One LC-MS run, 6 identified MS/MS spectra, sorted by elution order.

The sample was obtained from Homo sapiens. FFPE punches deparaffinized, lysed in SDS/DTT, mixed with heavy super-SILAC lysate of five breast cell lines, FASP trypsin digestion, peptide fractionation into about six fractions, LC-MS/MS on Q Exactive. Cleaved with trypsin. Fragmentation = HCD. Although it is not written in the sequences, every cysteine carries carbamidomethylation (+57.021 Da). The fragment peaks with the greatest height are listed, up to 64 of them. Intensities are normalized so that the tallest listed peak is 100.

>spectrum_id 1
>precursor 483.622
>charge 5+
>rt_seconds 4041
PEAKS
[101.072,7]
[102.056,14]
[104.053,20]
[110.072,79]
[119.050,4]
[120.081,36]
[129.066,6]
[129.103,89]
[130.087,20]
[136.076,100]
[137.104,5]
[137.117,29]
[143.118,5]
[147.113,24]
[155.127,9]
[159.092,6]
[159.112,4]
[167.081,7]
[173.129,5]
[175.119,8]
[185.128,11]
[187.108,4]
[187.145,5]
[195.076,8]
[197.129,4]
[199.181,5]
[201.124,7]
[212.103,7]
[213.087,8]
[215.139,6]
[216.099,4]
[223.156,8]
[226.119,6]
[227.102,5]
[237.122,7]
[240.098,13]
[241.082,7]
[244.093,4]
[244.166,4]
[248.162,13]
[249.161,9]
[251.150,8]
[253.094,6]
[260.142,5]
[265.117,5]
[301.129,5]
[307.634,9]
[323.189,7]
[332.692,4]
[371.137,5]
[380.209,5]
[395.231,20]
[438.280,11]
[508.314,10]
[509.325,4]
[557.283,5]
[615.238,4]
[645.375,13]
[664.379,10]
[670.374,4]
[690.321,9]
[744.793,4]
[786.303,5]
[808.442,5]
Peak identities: 147.113: y1 | 248.162: y2 | 395.231: y3 | 508.314: y4 | 645.375: y5 | 323.189: y5^2 | 808.442: y6 | 129.103: y1-H2O | 130.087: y1-NH3 | 240.098: b2-H2O | 241.082: b2-NH3 | 371.137: b3-H2O | 615.238: b5-NH3 | 307.634: b5-H2O^2 | 744.793: b12-NH3^2 | 101.072: a1 | 216.099: int(TN) | 223.156: int(HI-CO) | 237.122: int(YT-CO) | 244.093: int(DQ) | 251.150: int(HI) | 253.094: int(DH) | 260.142: int(MK) | 265.117: int(YT) | 301.129: int(HY) | 102.056: E immonium | 104.053: M immonium | 110.072: H immonium | 120.081: F immonium | 136.076: Y immonium
Possible sequences:
#1 QEMKDDQDHYTNTYHIFTK - 0.90
Monoisotopic mass: 2413.0645 Da; Backbone bonds with an ion: 6 of 18

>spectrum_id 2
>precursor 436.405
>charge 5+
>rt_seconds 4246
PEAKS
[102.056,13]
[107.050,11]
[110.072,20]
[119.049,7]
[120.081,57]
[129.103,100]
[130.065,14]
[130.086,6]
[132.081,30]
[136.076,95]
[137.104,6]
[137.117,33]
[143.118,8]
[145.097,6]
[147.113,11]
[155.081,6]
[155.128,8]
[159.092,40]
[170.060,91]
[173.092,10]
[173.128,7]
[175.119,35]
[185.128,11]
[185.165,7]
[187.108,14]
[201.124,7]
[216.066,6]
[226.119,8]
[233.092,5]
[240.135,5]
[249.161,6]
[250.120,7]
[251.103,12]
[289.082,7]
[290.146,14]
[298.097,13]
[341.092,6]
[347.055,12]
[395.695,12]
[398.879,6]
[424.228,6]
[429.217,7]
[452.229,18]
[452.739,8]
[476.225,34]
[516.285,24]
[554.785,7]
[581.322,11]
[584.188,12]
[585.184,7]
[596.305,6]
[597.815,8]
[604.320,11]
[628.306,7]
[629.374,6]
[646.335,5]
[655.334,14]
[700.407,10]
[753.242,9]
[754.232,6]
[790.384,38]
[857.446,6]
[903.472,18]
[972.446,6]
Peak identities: 175.119: y1 | 290.146: y2 | 476.225: y3 | 604.320: y4 | 790.384: y6 | 395.695: y6^2 | 903.472: y7 | 516.285: y8^2 | 597.815: y9^2 | 398.879: y9^3 | 655.334: y10^2 | 753.242: b6-NH3 | 102.056: E immonium | 110.072: H immonium | 136.076: Y immonium | 159.092: W immonium
Possible sequences:
#1 WCHDNGVN(deam)YKIGEKWDR - 0.85
#2 WCHDN(deam)GVNYKIGEKWDR - 0.10
The peaks do not settle the modification site.
Monoisotopic mass: 2176.9749 Da; Backbone bonds with an ion: 9 of 16

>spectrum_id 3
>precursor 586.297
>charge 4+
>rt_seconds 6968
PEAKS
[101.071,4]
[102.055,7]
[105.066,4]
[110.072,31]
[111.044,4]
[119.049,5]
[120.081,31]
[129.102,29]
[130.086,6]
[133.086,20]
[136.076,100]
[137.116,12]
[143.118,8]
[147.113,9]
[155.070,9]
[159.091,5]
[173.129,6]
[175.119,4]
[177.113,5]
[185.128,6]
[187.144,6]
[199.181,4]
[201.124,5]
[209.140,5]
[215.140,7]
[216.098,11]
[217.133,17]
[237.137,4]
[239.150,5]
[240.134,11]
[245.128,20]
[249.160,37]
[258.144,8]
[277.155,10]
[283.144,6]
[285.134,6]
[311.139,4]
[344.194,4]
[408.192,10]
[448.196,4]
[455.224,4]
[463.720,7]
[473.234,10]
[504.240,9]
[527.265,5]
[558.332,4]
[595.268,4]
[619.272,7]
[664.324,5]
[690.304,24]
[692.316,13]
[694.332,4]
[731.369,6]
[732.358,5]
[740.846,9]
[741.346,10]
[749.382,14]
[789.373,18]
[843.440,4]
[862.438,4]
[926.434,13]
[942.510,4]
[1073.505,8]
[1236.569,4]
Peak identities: 147.113: y1 | 504.240: y4 | 619.272: y5 | 690.304: y6 | 789.373: y7 | 926.434: y8 | 463.720: y8^2 | 1073.505: y9 | 1236.569: y10 | 692.316: y11^2 | 740.846: y12^2 | 277.155: b2 | 749.382: b6 | 862.438: b14^2 | 129.102: y1-H2O | 130.086: y1-NH3 | 258.144: y2-H2O | 731.369: b6-H2O | 732.358: b6-NH3 | 249.160: a2 | 173.129: int(LS-CO) | 201.124: int(LS) | 209.140: int(HV-CO) | 216.098: int(SQ) | 217.133: int(PF-CO) | 237.137: int(HV) | 245.128: int(PF) | 283.144: int(FY-CO) | 285.134: int(FH) | 311.139: int(FY) | 344.194: int(SQK) | 408.192: int(PFY) | 448.196: int(YFH) | 473.234: int(SQKE) | 595.268: int(FYFH) | 101.071: Q immonium | 102.055: E immonium | 110.072: H immonium | 120.081: F immonium | 136.076: Y immonium | 741.346: y12^2 M+1
Possible sequences:
#1 YLSQKEIPFYFHVADNNEK - 0.99
Monoisotopic mass: 2341.1379 Da; Backbone bonds with an ion: 12 of 18

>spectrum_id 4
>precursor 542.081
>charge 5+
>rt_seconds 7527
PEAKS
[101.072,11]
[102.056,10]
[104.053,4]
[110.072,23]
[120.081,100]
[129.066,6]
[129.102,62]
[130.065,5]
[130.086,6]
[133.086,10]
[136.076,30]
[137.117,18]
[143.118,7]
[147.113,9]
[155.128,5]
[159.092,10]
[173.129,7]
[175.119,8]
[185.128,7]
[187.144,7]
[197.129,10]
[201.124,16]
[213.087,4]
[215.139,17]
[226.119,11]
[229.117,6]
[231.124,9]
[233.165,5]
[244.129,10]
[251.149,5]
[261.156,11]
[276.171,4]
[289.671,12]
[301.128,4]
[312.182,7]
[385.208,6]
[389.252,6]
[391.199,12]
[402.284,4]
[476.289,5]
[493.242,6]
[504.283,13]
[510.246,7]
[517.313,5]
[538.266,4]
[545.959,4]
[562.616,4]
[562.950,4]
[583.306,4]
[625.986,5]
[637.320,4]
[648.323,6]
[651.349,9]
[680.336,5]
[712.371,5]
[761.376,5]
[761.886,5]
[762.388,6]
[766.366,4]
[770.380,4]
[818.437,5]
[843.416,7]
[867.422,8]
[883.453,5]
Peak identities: 147.113: y1 | 261.156: y2 | 389.252: y3 | 766.366: y6 | 867.422: y7 | 648.323: y10^2 | 712.371: y11^2 | 843.416: y13^2 | 562.616: y13^3 | 276.171: b2 | 391.199: b3 | 504.283: b4 | 651.349: b5 | 129.102: y1-H2O | 130.086: y1-NH3 | 244.129: y2-NH3 | 761.376: y12-NH3^2 | 762.388: b6-NH3 | 476.289: a4 | 201.124: int(DI-CO) | 229.117: int(DI) | 301.128: int(HY) | 101.072: Q immonium | 102.056: E immonium | 110.072: H immonium | 120.081: F immonium | 136.076: Y immonium | 562.950: y13^3 M+1
Possible sequences:
#1 FKDIFQEIFDKHYKTDFDKNK - 0.99
Monoisotopic mass: 2705.3490 Da; Backbone bonds with an ion: 12 of 20

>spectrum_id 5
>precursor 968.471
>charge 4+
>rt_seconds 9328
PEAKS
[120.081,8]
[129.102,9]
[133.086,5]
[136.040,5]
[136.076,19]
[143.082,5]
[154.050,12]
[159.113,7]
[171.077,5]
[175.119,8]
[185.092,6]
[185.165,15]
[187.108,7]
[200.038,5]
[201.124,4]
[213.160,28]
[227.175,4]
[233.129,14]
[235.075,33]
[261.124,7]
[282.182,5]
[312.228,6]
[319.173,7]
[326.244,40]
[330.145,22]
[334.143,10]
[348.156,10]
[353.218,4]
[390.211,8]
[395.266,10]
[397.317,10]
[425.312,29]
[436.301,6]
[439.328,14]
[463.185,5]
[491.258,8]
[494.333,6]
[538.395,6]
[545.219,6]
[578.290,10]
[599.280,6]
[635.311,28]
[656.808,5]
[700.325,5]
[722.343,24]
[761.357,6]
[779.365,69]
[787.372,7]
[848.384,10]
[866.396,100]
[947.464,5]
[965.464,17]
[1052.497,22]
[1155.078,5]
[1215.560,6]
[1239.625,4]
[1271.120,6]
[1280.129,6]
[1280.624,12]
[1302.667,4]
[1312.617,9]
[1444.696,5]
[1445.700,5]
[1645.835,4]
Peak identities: 175.119: y1 | 319.173: y3 | 390.211: y4 | 491.258: y5 | 578.290: y6 | 635.311: y7 | 722.343: y8 | 779.365: y9 | 866.396: y10 | 965.464: y11 | 1052.497: y12 | 1215.560: y13 | 1312.617: y14 | 656.808: y14^2 | 700.325: y15^2 | 235.075: b2 | 334.143: b3 | 463.185: b4 | 1302.667: b12 | 1155.078: b22^2 | 1280.129: b24^2 | 761.357: y9-H2O | 848.384: y10-H2O | 599.280: y13-H2O^2 | 171.077: b2-CH4SO | 1271.120: b24-H2O^2 | 1444.696: b27-H2O^2 | 143.082: int(AA) | 159.113: int(SV-CO) | 185.092: int(SP) | 187.108: int(SV) | 227.175: int(LL) | 233.129: int(PY-CO) | 261.124: int(PY) | 330.145: int(YSP-H2O) | 348.156: int(YSP) | 136.076: Y immonium | 1280.624: b24^2 M+1
Possible sequences:
#1 SM(ox)VEEGTGLRLLEAAAQSTKGYYSPYSVSGSGSTAGSR - 0.99
Monoisotopic mass: 3869.8378 Da; Backbone bonds with an ion: 19 of 37

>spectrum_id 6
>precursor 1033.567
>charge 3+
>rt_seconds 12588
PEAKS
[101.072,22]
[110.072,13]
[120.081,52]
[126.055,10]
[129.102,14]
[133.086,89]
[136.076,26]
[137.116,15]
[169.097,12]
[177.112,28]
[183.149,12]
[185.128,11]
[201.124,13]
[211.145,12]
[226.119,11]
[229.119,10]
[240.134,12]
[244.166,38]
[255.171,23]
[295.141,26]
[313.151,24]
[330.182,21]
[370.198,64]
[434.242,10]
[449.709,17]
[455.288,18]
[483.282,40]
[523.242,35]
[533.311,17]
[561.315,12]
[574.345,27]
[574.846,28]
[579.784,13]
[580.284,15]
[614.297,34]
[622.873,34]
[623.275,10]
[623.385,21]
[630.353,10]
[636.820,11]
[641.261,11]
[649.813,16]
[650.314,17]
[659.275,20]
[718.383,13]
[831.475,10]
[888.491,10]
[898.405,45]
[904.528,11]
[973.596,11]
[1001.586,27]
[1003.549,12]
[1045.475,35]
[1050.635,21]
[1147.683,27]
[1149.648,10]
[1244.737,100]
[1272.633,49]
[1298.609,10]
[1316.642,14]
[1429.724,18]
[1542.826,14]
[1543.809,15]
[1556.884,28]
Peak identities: 244.166: y2 | 1050.635: y11 | 1147.683: y12 | 574.345: y12^2 | 1244.737: y13 | 622.873: y13^2 | 1556.884: y16 | 659.275: b6 | 898.405: b9 | 449.709: b9^2 | 1045.475: b10 | 523.242: b10^2 | 579.784: b11^2 | 1316.642: b13 | 1429.724: b14 | 129.102: y1-H2O | 641.261: b6-H2O | 614.297: b12-H2O^2 | 1298.609: b13-H2O | 649.813: b13-H2O^2 | 169.097: int(PA) | 183.149: int(LP-CO) | 185.128: int(AL) | 201.124: int(LS) | 211.145: int(LP) | 226.119: int(QP) | 240.134: int(PAA) | 295.141: int(PSQ-H2O) | 313.151: int(PSQ) | 434.242: int(PPPAA) | 533.311: int(PPPAAV) | 101.072: Q immonium | 110.072: H immonium | 120.081: F immonium | 574.846: y12^2 M+1 | 580.284: b11^2 M+1 | 650.314: b13-H2O^2 M+1
Possible sequences:
#1 FGHSQ(deam)TPAAFLSALLPSQPPPAAVNALGLPK - 0.90
Monoisotopic mass: 3097.6601 Da; Backbone bonds with an ion: 11 of 30